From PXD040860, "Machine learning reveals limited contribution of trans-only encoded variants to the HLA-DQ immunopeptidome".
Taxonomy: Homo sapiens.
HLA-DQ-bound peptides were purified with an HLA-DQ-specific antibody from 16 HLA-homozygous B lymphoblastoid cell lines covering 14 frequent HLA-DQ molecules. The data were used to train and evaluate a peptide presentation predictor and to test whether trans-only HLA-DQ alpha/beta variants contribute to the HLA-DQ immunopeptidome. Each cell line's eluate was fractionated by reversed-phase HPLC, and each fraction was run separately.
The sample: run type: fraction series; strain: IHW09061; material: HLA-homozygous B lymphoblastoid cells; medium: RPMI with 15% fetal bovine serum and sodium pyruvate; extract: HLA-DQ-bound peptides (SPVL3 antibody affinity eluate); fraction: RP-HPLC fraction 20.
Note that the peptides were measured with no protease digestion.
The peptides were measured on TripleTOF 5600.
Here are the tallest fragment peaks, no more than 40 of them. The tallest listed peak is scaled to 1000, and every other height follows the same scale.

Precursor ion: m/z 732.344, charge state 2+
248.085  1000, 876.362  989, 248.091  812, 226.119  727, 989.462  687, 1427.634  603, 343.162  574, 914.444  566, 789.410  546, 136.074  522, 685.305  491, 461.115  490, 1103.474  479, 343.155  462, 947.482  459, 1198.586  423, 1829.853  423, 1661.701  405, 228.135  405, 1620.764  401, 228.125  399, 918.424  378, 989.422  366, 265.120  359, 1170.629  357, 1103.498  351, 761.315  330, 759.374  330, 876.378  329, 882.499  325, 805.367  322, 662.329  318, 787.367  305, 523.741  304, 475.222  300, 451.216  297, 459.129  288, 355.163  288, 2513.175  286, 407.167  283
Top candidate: APQETYADIGGLDN
Probability: 90%
Monoisotopic mass: 1462.6576 Da
Backbone bonds with an ion: 4 of 13
Taxon: Homo sapiens
Observed mass: 1462.673 Da
Peaks accounted for: {"248.085": "y2", "475.222": "y5", "876.378": "b8", "989.462": "b9", "1103.498": "b11", "343.162": "y3-H2O", "685.305": "y7-H2O", "1198.586": "b12-H2O", "228.135": "int. IGG", "355.163": "int. PQE", "136.074": "imm. Y"}